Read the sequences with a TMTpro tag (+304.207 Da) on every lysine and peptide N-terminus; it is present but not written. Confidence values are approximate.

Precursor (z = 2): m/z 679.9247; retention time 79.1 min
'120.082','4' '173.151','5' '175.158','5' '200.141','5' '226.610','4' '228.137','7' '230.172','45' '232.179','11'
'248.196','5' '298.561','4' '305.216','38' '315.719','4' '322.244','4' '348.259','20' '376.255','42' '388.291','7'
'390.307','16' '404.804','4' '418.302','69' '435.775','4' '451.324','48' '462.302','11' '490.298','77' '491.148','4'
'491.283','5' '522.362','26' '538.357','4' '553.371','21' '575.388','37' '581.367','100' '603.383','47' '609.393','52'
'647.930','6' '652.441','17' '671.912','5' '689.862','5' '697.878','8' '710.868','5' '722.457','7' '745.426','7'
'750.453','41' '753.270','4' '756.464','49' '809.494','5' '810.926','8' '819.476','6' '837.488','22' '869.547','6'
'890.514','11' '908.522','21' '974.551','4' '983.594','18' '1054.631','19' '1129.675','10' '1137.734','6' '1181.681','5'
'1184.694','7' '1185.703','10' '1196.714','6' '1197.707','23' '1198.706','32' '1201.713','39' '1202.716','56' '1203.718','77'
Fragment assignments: 451.324 = y1 +K, 522.362 = y2 +A, 609.393 = y3 +S, 756.464 = y4 +F, 869.547 = y5 +I, 983.594 = y6 +N, 376.255 = b1 +A, 490.298 = b2 +N, 603.383 = b3 +I, 750.453 = b4 +F, 837.488 = b5 +S, 908.522 = b6 +A, 819.476 = b5-18, 890.514 = b6-18, 348.259 = a1, 462.302 = a2, 575.388 = a3, 722.457 = a4, 809.494 = a5, 200.141 = int. NI-28, 228.137 = int. NI, 120.082 = Imm-F, 305.216 = cleaved tag
Leading candidate: ANIFSAK
ID confidence: confident, 99%
Modified residues: only the fixed ones; Chemical formula: C50[13C]14H105N11[15N]4O16; Precursor mass error: +9.8 ppm; Bond coverage: 6 of 6; Protein: DDB1- and CUL4-associated factor 6 (Dcaf6, Q9DC22); Species: Mus musculus; Observed mass: 1357.835 Da; Stretches of unproven order: none

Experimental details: This sample is of Mus musculus origin. Sample details: run type: fraction series; material: neocortex; fraction: basic pH fraction 30. The digest was prepared with trypsin. The spectra come from Orbitrap Exploris 480, and fragmentation was by HCD.